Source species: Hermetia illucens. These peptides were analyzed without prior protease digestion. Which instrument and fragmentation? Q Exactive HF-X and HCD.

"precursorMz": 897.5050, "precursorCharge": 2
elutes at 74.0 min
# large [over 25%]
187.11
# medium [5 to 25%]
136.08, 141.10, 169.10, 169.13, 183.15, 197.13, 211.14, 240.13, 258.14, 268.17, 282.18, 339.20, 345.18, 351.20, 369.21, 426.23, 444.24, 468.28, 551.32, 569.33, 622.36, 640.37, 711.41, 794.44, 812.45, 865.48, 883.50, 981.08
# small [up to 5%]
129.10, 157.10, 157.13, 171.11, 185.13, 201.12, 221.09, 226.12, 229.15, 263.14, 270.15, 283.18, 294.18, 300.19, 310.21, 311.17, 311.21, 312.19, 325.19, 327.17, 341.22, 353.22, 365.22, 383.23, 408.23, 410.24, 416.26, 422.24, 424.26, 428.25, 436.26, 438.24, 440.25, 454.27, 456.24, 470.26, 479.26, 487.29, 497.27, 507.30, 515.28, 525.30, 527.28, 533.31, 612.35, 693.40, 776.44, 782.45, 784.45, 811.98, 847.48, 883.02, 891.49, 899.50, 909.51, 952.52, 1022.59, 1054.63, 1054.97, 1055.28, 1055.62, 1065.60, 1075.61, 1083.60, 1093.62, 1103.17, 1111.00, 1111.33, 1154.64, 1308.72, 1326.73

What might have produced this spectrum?
#1 SSLGVAPGLTSIAATPIAPA 99%

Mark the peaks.
y2 (187.11), y3 (258.14), y5 (468.28), y6 (569.33), y7 (640.37), y8 (711.41), b4 (345.18), b5 (444.24), b6 (515.28), b9 (782.45), b12 (1083.60), b13 (1154.64), b15 (1326.73), y2-H2O (169.10), y3-H2O (240.13), y4-H2O (353.22), y6-H2O (551.32), y7-H2O (622.36), y8-H2O (693.40), b3-H2O (270.15), b4-H2O (327.17), b5-H2O (426.23), b6-H2O (497.27), b10-H2O (865.48), b11-H2O (952.52), b12-H2O (1065.60), b15-H2O (1308.72), a6 (487.29), a12 (1055.62), GV-CO internal (129.10), GV internal (157.10), IA-CO internal (157.13), LG internal (171.11), PI-CO internal (183.15), IA internal (185.13), SL internal (201.12), PI internal (211.14), APG internal (226.12), VAP internal (268.17), PIA internal (282.18), TPI-H2O internal (294.18), TPI internal (312.19), GVAP internal (325.19), APGL internal (339.20), LGVA internal (341.22), PGLT internal (369.21), ATPI internal (383.23), PGLTS internal (456.24)

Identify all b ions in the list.
b4, b5, b6, b9, b12, b13 and b15.

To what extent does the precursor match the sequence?
m/z calculated: 897.5040. Resulting error: +1.1 ppm.